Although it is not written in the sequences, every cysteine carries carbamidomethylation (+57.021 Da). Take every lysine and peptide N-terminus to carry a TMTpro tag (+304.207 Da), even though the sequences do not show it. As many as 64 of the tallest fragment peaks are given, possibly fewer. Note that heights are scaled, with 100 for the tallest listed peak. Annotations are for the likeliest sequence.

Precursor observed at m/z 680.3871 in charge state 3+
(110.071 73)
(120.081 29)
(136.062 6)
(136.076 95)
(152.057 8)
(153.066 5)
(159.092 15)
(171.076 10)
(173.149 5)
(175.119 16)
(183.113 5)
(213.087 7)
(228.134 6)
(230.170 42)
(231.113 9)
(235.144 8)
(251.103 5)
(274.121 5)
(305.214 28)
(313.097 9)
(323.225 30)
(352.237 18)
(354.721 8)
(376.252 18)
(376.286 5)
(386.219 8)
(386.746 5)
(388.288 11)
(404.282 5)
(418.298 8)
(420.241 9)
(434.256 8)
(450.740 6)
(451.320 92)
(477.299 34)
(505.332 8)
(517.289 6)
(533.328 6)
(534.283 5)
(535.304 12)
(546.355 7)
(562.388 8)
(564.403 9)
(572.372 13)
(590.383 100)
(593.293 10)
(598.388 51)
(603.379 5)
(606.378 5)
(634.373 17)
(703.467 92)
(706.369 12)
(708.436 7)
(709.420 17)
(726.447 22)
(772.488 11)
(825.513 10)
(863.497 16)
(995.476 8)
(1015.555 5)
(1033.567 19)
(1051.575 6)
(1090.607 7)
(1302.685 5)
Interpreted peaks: F immonium 120.081 | Y immonium 136.076 | int. VQ 228.134 | int. SY 251.103 | int. LC 274.121 | tag ion 305.214 | b1 376.252 | y1 451.320 | b2 477.299 | a3 562.388 | b3-H2O 572.372 | b3 590.383 | y2 598.388 | b4 703.467 | y3-H2O 708.436 | y3-NH3 709.420 | y3 726.447 | y4 825.513 | b5 863.497 | b7-H2O 1033.567 | b7 1051.575
Top candidate: ATILCTSYVQFK
Confidence: confident
Modifications: only the fixed ones
Share of listed intensity explained: 58%
Bonds covered: 10 of 11
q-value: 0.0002
Protein: Replication protein A 14 kDa subunit (RPA3, P35244)
Organism: Homo sapiens
Observed mass: 2038.139 Da
Stretches of unproven order: T6-S7

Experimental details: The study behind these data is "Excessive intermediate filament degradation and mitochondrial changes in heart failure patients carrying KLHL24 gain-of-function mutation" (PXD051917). Sample source (organism): Homo sapiens. The study asks how a gain-of-function mutation in the ubiquitin ligase adaptor KLHL24 causes heart failure. It compares patient-derived induced pluripotent stem cell cardiomyocytes carrying the mutation with gene-repaired isogenic controls by TMT proteomics, and patient left ventricle tissue with control tissue by label-free proteomics. Protein cleavage by trypsin. MS instrument: Orbitrap Exploris 480 | fragmentation: HCD.